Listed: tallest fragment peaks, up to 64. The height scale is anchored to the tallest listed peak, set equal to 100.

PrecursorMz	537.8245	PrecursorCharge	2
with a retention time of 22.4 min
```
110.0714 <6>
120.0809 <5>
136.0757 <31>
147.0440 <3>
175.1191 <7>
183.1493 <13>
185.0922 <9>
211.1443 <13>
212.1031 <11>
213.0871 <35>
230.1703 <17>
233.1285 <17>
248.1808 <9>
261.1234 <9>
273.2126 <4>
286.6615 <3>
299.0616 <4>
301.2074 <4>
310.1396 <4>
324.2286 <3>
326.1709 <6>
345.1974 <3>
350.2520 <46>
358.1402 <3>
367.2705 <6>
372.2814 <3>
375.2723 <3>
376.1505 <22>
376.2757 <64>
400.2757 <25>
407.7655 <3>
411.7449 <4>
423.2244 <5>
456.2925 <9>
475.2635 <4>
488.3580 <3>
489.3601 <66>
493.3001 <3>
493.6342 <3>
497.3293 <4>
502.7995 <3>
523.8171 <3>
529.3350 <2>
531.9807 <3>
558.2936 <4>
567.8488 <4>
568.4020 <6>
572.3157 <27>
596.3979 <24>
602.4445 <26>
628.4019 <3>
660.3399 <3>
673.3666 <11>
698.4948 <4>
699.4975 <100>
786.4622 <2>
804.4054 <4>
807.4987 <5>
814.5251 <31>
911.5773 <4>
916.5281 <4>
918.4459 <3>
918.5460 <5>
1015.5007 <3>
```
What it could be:
1. (+42.01)-M(+15.99)SVPLLK(+229.16) 95%
Modifications: acetylation on the N-terminus, oxidation on M1 and a TMT 6/10/11-plex tag on K7 | Elemental formula: C46[13C]4H88N9[15N]O13S | Calculated monoisotopic mass: 1073.6358 Da | Bonds covered: 4 of 6 | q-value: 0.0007 | Protein's organism: Homo sapiens | Stretches of unproven order: M1-V3
Assignments:
183.1493 → int(PL-CO)
211.1443 → int(PL)
213.0871 → b2-CH4SO
230.1703 → cleaved tag
324.2286 → int(PLL)
350.2520 → y4++
358.1402 → b3-H2O
376.1505 → b3
376.2757 → y1
489.3601 → y2
602.4445 → y3
699.4975 → y4

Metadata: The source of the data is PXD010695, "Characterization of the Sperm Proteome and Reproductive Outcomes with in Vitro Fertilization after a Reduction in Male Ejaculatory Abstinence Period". Biological source: Homo sapiens. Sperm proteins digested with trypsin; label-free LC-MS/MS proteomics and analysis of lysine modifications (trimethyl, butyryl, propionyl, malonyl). Experimental condition: material: sperm from semen; clinical group: normal. Proteins were proteolysed with trypsin. Spectra from Orbitrap Fusion, fragmentation method HCD.